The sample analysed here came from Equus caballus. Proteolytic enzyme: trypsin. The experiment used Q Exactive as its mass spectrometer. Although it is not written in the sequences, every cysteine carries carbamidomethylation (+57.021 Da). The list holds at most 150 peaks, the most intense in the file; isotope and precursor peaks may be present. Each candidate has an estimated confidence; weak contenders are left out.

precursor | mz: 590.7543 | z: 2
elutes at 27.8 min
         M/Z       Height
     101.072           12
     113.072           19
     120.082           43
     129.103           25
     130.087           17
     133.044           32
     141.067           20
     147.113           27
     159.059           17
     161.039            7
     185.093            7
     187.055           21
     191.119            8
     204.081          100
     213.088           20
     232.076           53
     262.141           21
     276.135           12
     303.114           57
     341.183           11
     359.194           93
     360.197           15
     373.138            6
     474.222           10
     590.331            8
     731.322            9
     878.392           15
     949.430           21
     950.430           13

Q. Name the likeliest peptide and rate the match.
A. CAAFQEDPDK, probability 99%

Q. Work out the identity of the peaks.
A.
101.072 imm Q
120.082 imm F
129.103 y1-H2O
130.087 y1-NH3
133.044 a1
147.113 y1
185.093 internal-DP-CO
204.081 a2
213.088 internal-DP
232.076 b2
262.141 y2
276.135 internal-FQ
303.114 b3
341.183 y3-H2O
359.194 y3
360.197 y3 13C
373.138 internal-QED
474.222 y4
731.322 y6
878.392 y7
949.430 y8
950.430 y8 13C

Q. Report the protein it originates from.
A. Albumin (ALB, P35747), residues 147 to 156; number of other genes with the same peptide: 1.

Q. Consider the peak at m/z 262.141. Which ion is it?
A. Peak at m/z 262.141, assigned y2: the last 2 residues (DK), charge 1+.